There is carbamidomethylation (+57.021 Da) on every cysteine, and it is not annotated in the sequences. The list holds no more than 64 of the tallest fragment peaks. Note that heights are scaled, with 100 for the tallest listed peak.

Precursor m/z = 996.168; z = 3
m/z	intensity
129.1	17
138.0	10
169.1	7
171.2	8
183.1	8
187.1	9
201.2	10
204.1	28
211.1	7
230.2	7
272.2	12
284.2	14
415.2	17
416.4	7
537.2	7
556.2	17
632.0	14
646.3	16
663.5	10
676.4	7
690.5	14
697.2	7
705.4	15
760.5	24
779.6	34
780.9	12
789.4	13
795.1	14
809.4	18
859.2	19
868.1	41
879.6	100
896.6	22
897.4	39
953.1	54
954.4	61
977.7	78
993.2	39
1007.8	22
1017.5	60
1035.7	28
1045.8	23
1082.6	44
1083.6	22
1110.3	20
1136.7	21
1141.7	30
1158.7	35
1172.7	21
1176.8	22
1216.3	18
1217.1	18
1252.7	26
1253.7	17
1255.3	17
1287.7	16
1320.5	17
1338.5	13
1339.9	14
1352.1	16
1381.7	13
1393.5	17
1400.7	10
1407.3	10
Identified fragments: y2 272.2; y5 556.2; y8 897.4; y9 954.4; y10 1082.6; y12 1252.7; y23++ 1141.7; b7 705.4; b14++ 676.4; b16++ 760.5; b18++ 868.1; b19++ 896.6; b20++ 953.1; b21++ 1017.5; b22++ 1045.8; b25++ 1216.3; y8-H2O 879.6; y16-H2O++ 809.4; b2-H2O 171.2; b17-H2O++ 795.1; y10 13C 1083.6; y12 13C 1253.7
Best hit: GMQGPPHPHGIQGGPASQGIQGPLMGLNPR (prob. 0.90)
Molecular formula: C128H204N42O37S2; Explained intensity: 48%; Bonds covered: 10 of 29; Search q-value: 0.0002; Protein's organism: Mus musculus

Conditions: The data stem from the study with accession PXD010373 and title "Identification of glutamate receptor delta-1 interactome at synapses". Sample organism: Mus musculus. The sample: strain: Swiss; material: brain synaptic membrane fraction; time: postnatal day 15; extract: immunoprecipitation, on-bead tryptic digest. Digestion enzyme: trypsin. Fragment spectra were generated by HCD and measured on Orbitrap Fusion Lumos. Low-resolution MS/MS; allow 0.5 m/z on fragment masses.